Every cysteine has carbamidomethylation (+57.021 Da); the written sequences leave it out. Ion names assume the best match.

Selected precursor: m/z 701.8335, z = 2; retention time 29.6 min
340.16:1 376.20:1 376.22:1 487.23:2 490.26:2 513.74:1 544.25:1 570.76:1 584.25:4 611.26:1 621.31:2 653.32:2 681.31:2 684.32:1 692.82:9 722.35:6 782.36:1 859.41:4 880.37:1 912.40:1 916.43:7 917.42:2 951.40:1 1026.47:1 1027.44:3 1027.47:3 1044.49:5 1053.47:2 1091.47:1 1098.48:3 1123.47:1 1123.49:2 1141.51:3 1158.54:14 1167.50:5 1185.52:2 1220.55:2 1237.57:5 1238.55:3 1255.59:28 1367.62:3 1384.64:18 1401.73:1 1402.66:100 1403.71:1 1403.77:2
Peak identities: 376.22 y4; 490.26 y5 +N; 621.31 y6 +M; 722.35 y7 +T; 859.41 y8 +H; 916.43 y9 +G; 1044.49 y10 +Q; 1158.54 y11 +N; 1255.59 y12 +P; 487.23 b4; 544.25 b5 +G; 681.31 b6 +H; 782.36 b7 +T; 1027.44 b9 +MN; 1098.48 b10 +A; 1185.52 b11 +S; 1026.47 y10-H2O; 1027.47 y10-NH3; 513.74 y10-H2O++; 1141.51 y11-NH3; 570.76 y11-H2O++; 1237.57 y12-H2O; 1167.50 b11-H2O; 584.25 b11-H2O++; 1238.55 b12-H2O; 653.32 a6; 692.82 parent-H2O++; 1402.66 parent; 340.16 int. PNQ
ID: FPNQGHTMNASAK, probability 99%
PTMs: none
Chemical formula: C59H91N19O19S
Precursor error: +4.6 ppm
Cleavages seen: 11 of 12
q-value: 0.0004
From protein: Alpha/beta hydrolase (D1632_03905, A0A3M7LG72)
Position in protein: 290-302
Species: Chryseobacterium nematophagum
Residues the ladder does not order: A12-K13

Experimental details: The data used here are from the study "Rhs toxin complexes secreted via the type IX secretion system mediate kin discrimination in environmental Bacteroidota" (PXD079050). This sample is of Chryseobacterium nematophagum origin. Recorded for this sample: material: culture supernatant (secreted proteins); genotype: wild type; time: overnight culture; extract: TCA precipitation. Enzymatic digestion was performed using trypsin. Data were collected on timsTOF HT.